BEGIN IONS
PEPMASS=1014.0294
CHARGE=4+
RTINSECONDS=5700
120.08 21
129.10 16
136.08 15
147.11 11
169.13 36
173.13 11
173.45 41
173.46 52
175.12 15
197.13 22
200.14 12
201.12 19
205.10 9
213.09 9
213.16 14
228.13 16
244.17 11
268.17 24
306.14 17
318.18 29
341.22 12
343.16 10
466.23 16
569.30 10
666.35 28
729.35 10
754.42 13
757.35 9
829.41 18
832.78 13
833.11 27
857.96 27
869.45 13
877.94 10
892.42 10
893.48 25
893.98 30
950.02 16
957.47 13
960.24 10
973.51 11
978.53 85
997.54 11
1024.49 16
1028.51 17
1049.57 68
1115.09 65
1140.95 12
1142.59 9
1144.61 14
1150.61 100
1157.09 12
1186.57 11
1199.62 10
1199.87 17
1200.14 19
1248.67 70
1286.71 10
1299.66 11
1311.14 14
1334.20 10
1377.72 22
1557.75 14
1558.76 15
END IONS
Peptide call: LSPDGPVYQAGTLSGNPVAMAAGLASLEQIFKDETLHVR
Est. probability: 0.99
Could also be: none found
Modified residues: none | Elemental formula: C179H286N48O57S | Monoisotopic mass: 4052.0677 Da | Precursor error: +5.1 ppm | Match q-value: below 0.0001 | Source protein: Glutamate-1-semialdehyde 2,1-aminomutase (hemL, A0AA86ALB2) | Position in protein: 287-325 | Organism: Sulfurospirillum multivorans | Measured neutral mass: 4052.088 Da | Order not shown by the fragments: L1-S2, P3-V7, G11-T12, G15-N16, S26-I30, E34-V38
Assignments: imm(F) = 120.08; imm(Y) = 136.08; internal PV-CO = 169.13; a2 = 173.13; y1 = 175.12; internal PV = 197.13; b2 = 201.12; internal PD = 213.09; internal PVA = 268.17; internal PDGPV = 466.23; b7 = 666.35; y6 = 754.42; b8 = 829.41; y23+++ = 832.78; y23+++ isotope = 833.11; y14++ = 857.96; y7 = 869.45; y15++ = 893.48; y15++ isotope = 893.98; y16++ = 950.02; b9 = 957.47; y17++ = 978.53; y8 = 997.54; b10 = 1028.51; y19++ = 1049.57; y20++ = 1115.09; y9 = 1144.61; y21++ = 1150.61; b12 = 1186.57; y22++ = 1200.14; y23++ = 1248.67; b13 = 1299.66; y25++ = 1334.20; y26++ = 1377.72; b16 = 1557.75; b16 isotope = 1558.76

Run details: Species in the dataset: Sulfurospirillum multivorans and Sulfurospirillum cavolei NBRC 109482. Sample details: material: cells; extract: crude extract, short SDS gel cleanup. Digestion enzyme: trypsin. Mass spectrometer: Orbitrap Fusion. Fragmentation method: HCD.